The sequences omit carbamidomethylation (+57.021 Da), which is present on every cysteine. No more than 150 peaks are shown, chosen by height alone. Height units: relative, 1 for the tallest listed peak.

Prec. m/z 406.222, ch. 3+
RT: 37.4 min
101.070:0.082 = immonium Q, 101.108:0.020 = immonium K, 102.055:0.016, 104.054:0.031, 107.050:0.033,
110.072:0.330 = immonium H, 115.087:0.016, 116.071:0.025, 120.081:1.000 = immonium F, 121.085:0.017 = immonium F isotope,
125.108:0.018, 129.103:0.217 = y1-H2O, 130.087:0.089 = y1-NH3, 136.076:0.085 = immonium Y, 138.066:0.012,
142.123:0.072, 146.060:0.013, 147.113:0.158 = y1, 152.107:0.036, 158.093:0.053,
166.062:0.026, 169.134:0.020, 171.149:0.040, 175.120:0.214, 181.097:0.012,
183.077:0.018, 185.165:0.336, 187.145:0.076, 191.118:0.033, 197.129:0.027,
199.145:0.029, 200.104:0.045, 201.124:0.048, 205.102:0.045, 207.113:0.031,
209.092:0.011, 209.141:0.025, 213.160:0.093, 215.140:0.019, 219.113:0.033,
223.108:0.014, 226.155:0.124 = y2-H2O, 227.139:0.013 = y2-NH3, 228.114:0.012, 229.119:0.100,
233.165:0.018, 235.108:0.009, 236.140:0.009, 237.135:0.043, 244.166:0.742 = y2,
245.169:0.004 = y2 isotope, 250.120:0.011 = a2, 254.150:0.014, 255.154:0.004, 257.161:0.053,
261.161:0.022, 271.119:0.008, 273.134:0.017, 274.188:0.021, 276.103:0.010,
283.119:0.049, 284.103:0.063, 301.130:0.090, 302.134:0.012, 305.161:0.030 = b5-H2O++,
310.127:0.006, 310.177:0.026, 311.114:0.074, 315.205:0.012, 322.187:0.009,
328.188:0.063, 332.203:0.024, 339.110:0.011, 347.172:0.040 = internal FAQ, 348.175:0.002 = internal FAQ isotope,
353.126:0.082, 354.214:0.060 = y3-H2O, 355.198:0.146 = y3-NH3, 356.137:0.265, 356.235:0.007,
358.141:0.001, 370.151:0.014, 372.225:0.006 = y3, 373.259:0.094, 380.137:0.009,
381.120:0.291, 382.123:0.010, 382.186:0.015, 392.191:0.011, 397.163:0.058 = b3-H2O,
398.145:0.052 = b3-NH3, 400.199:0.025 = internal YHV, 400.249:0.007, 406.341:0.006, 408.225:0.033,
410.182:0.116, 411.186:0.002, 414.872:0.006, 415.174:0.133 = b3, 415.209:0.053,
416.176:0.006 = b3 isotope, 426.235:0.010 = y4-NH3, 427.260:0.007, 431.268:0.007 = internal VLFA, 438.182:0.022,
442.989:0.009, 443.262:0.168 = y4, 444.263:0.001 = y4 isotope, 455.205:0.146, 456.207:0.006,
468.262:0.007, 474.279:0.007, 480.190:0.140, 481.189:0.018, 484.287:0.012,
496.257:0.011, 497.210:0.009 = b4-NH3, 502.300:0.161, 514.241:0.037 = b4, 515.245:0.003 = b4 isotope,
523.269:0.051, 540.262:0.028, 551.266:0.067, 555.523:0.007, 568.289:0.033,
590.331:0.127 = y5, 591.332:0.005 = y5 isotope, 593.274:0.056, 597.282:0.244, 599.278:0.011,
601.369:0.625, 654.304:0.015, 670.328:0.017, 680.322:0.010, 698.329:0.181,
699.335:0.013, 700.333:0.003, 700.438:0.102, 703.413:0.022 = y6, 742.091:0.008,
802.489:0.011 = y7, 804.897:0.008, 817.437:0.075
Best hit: NYHVLFAQPK
Assignment confidence: almost certain
PTMs: none
Molecular formula: C58H85N15O14
Theoretical neutral mass: 1215.6400 Da
Explained intensity: 42%
Backbone bonds with an ion: 7 of 9
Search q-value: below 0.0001
Precursor neutral mass: 1215.644 Da

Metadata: Recorded for this sample: material: cell pellet. The protease here was trypsin. MS/MS acquired on Q Exactive.